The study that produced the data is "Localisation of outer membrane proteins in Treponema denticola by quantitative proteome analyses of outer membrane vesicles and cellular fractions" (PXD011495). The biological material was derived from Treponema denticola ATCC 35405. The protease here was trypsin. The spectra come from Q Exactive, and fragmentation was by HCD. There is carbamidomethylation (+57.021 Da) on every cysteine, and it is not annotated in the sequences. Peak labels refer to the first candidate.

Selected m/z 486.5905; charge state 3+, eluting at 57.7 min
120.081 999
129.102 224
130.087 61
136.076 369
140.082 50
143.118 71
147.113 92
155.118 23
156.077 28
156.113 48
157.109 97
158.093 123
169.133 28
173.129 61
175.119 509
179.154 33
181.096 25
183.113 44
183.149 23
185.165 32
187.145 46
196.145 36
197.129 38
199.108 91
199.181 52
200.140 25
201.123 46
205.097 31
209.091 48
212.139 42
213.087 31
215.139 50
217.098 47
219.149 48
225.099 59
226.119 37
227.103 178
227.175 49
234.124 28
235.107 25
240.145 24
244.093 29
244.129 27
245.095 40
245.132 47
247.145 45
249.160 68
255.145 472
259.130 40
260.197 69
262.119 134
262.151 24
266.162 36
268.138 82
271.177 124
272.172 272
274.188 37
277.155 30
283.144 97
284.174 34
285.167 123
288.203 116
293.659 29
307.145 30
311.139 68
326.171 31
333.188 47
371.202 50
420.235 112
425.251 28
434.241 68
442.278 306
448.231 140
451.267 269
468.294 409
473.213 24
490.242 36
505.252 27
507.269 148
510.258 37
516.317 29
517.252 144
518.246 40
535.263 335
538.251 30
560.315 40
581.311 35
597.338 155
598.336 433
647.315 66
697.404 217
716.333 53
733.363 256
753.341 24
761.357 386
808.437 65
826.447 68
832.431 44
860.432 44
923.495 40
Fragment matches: [(120.081, "imm(F)"), (136.076, "imm(Y)"), (157.109, "y1-H2O"), (158.093, "y1-NH3"), (175.119, "y1"), (199.108, "int(PE-CO)"), (209.091, "int(PE-H2O)"), (219.149, "int(VF-CO)"), (227.103, "int(PE)"), (247.145, "int(VF)"), (249.160, "int(YL-CO)"), (259.130, "b4-H2O++"), (268.138, "b4++"), (271.177, "y2-NH3"), (277.155, "int(YL)"), (283.144, "int(FY-CO)"), (285.167, "b2"), (288.203, "y2"), (311.139, "int(FY)"), (326.171, "int(PEV)"), (420.235, "a3"), (434.241, "y3-NH3"), (448.231, "b3"), (451.267, "y3"), (507.269, "a4"), (517.252, "b4-H2O"), (535.263, "b4"), (581.311, "y4-NH3"), (598.336, "y4"), (697.404, "y5"), (733.363, "a6"), (761.357, "b6"), (808.437, "y6-H2O"), (826.447, "y6"), (832.431, "a7"), (860.432, "b7"), (923.495, "y7")]
Sequence: RQYSPEVFYLR (very strong)
Modified residues: none | Elemental formula: C68H100N18O18 | Error: +2.3 ppm | Explained intensity: 59% | Bonds covered: 9 of 10 | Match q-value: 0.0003 | Measured neutral mass: 1456.750 Da | Order not fixed by the main ion series: R1-Q2